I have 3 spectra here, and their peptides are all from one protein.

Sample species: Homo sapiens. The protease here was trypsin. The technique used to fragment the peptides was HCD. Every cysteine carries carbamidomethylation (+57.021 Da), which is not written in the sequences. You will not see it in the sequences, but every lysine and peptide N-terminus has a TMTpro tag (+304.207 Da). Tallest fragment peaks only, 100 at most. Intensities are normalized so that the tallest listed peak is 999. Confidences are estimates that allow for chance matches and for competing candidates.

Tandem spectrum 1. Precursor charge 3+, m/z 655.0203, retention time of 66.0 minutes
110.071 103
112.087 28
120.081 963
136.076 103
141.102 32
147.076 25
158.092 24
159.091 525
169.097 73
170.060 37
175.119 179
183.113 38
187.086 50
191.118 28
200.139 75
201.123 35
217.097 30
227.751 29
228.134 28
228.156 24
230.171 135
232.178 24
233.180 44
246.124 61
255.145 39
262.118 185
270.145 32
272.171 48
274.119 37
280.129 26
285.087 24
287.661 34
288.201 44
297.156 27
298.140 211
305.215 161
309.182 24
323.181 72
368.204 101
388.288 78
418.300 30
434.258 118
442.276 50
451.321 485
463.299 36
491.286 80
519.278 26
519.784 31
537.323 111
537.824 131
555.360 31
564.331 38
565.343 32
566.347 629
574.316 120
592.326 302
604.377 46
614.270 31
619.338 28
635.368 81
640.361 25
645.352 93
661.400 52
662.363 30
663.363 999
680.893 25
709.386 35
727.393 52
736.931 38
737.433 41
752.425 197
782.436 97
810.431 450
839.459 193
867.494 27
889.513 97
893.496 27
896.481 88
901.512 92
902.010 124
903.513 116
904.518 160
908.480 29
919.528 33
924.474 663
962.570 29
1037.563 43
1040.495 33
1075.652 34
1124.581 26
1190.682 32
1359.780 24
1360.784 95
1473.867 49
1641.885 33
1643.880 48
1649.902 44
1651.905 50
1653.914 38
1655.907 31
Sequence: EGTAFNISSWDK
Match probability: 0.99
Labelled peaks:
mz,ion
120.08,Imm-F
159.09,Imm-W
183.11,internal IS-H2O
200.14,internal NI-CO
201.12,internal IS
228.13,internal NI
246.12,internal SW-CO
262.12,internal FN
274.12,internal SW
305.22,cleaved tag
368.20,y3-NH3++
434.26,b1
451.32,y1
564.33,a3
566.35,y2
574.32,b3-H2O
592.33,b3
635.37,a4
645.35,b4-H2O
663.36,b4
752.43,y3
782.44,a5
810.43,b5
839.46,y4
896.48,a6
908.48,y5-H2O
924.47,b6
1037.56,b7
1124.58,b8
Likely interfering peptide: WIGLDLSNGKPR [z=3] - y1 175.12, y2 272.17, b2 604.38, b3 661.40, b5 889.51, y6 962.57, y7 1075.65, y8 1190.68, y10 1360.78, y11 1473.87

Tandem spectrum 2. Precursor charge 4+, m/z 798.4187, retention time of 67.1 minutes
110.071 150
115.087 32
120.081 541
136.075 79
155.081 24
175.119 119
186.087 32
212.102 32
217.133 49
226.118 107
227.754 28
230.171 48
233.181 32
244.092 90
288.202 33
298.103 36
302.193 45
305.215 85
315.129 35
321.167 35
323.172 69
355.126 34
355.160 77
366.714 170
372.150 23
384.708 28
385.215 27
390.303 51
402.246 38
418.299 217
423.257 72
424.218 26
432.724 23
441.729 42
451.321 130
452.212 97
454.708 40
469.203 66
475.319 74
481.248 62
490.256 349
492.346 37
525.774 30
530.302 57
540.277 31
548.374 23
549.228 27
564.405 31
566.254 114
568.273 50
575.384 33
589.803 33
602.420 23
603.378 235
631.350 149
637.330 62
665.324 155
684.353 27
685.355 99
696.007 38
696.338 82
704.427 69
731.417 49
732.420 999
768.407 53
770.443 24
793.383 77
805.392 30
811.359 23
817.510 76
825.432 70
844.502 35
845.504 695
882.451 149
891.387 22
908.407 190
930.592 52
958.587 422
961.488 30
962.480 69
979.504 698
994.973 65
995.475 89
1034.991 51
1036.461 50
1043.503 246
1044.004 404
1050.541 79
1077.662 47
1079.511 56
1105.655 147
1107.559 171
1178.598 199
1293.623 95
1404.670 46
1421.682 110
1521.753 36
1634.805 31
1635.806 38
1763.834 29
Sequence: IGQELLFPPQENVQDAGAPGGHTQNLR
Match probability: 0.99
Labelled peaks:
mz,ion
110.07,Imm-H
120.08,Imm-F
155.08,internal PG
175.12,y1
186.09,internal GQ
212.10,internal PGG
226.12,internal PQ
244.09,internal EN
288.20,y2
305.22,cleaved tag
315.13,internal GQE
323.17,internal PPQ
355.16,internal PQE
372.15,internal QEN
384.71,y6++
385.22,y3-NH3
390.30,a1
402.25,y3
418.30,b1
432.72,y8-H2O++
441.73,y8++
452.21,internal PPQE
469.20,internal PQEN
475.32,b2
481.25,y9-H2O++
490.26,y9++
525.77,y10++
530.30,y4
566.25,internal PPQEN
568.27,internal PQENV
575.38,a3
589.80,y12++
603.38,b3
631.35,y5
665.32,internal PPQENV
696.01,y20+++
696.34,y20+++ isotope
704.43,a4
732.42,b4
768.41,y6
817.51,a5
825.43,y7
845.50,b5
882.45,y8
930.59,a6
958.59,b6
961.49,y9-H2O
962.48,y9-NH3
979.50,y9
994.97,y19++
995.48,y19++ isotope
1034.99,y20-NH3++
1043.50,y20++
1044.00,y20++ isotope
1050.54,y10
1077.66,a7
1105.66,b7
1107.56,y11
1178.60,y12
1293.62,y13
1404.67,y14-NH3
1421.68,y14
1634.81,y16
1635.81,y16 isotope
1763.83,y17

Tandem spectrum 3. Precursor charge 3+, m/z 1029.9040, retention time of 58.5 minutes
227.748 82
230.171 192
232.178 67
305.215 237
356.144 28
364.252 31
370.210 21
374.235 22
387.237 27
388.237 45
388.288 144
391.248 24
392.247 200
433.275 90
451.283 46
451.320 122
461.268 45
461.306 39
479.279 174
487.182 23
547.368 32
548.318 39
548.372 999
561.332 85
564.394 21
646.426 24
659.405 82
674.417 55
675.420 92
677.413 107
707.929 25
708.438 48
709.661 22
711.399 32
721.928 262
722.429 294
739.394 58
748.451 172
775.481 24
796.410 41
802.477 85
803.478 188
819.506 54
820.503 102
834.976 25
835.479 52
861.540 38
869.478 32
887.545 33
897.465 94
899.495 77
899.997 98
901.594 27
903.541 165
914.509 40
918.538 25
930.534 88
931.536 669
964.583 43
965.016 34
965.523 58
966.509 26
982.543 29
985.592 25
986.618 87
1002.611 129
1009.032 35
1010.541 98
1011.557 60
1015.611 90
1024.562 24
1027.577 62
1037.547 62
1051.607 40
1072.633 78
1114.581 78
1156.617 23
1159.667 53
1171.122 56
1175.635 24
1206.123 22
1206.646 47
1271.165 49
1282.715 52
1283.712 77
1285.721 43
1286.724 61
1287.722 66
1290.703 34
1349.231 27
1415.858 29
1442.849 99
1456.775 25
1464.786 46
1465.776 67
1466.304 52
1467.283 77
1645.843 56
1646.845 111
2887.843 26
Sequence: SSPYGTLKPEEMSGPGLAEPK
Match probability: 0.99
Labelled peaks:
mz,ion
305.22,cleaved tag
356.14,internal PEE
364.25,a1
392.25,b1
451.28,a2
451.32,y1
461.27,b2-H2O
479.28,b2
487.18,internal PEEM
548.37,y2
659.41,y3-H2O
677.41,y3
711.40,a4
721.93,b8++
722.43,b8++ isotope
739.39,b4
748.45,y4
796.41,b5
834.98,b10++
861.54,y5
897.47,b6
899.50,b11++
900.00,b11++ isotope
964.58,internal PYGTLK
965.02,b12++
965.52,b12++ isotope
1010.54,b7
1015.61,y7
1072.63,y8
1159.67,y9
1290.70,y10
1442.85,b8
1645.84,y13
1646.85,y13 isotope

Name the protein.
Protein PRRC2B (PRRC2B, Q5JSZ5).